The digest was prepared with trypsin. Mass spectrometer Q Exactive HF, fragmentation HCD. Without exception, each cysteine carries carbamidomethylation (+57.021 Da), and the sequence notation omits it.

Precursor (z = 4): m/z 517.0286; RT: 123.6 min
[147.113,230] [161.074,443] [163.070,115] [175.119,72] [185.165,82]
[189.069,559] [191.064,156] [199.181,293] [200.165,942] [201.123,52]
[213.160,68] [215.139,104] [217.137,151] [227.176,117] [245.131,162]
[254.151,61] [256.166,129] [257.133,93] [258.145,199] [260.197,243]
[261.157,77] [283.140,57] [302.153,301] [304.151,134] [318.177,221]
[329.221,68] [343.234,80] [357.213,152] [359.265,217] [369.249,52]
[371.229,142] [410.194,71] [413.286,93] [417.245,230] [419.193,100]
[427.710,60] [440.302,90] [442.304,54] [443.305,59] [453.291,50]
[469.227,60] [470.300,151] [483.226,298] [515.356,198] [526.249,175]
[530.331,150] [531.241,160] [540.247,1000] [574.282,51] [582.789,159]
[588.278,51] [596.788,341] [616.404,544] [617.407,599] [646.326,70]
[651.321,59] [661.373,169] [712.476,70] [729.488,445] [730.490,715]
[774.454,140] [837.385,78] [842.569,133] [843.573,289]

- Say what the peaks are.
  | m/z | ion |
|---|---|
| 147.113 | y1 +K |
| 261.157 | y2 +N |
| 318.177 | y3 +G |
| 417.245 | y4 +V |
| 530.331 | y5 +L |
| 661.373 | y6 +M |
| 774.454 | y7 +I |
| 651.321 | b5 |
| 837.385 | b7 +AD |
| 419.193 | b7²⁺ |
| 483.226 | b8²⁺ +Q |
| 540.247 | b9²⁺ +N |
| 596.788 | b10²⁺ +I |
| 646.326 | b11²⁺ +V |
| 410.194 | b7-H2O²⁺ |
| 531.241 | b9-H2O²⁺ |
| 588.278 | b10-NH3²⁺ |
| 215.139 | a2 |

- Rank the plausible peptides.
  ELRDHADQNIVIMLVGNK (99%)

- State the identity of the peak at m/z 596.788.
  m/z 596.788: b10²⁺, the first 10 residues (ELRDHADQNI), charge 2+.